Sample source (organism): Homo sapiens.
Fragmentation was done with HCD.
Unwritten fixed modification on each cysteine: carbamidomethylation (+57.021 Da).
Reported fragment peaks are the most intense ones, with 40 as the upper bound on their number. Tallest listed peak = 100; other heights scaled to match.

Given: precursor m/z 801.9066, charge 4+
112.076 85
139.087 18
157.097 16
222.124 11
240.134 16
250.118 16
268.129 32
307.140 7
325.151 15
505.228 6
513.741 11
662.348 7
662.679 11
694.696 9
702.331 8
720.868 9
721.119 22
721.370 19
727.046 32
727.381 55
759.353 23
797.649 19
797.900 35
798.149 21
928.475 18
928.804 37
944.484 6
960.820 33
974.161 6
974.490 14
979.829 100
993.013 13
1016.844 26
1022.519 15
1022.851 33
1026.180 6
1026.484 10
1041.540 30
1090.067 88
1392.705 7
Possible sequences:
* [Acetyl]-PQGPPQQGGHPPPPQGRPQGPPQQGGHPRPP, probability 90%
PTMs: acetylation on the N-terminus; Precursor mass error: +3.1 ppm; Cleavages seen: 8 of 30; From protein: Salivary acidic proline-rich phosphoprotein 1/2 (PRH1, P02810); Location: 91-121; Organism: Homo sapiens
Ion assignments:
112.076 85 a1
139.087 18 ?
157.097 16 ?
222.124 11 ?
240.134 16 a2
250.118 16 b2-H2O
268.129 32 b2
307.140 7 b3-H2O
325.151 15 b3
505.228 6 b10-NH3^2
513.741 11 b10^2
662.348 7 y19^3
662.679 11 y19^3 M+1
694.696 9 y20^3
702.331 8 ?
720.868 9 y28^4
721.119 22 y28^4 M+1
721.370 19 y28^4 M+2
727.046 32 y21^3
727.381 55 y21^3 M+1
759.353 23 ?
797.649 19 precursor-NH3^4
797.900 35 precursor-NH3^4 M+1
798.149 21 precursor-NH3^4 M+2
928.475 18 y27^3
928.804 37 y27^3 M+1
944.484 6 y18^2
960.820 33 y28^3
974.161 6 ?
974.490 14 ?
979.829 100 y29^3
993.013 13 y19^2
1016.844 26 ?
1022.519 15 y30^3
1022.851 33 y30^3 M+1
1026.180 6 ?
1026.484 10 b10
1041.540 30 y20^2
1090.067 88 y21^2
1392.705 7 ?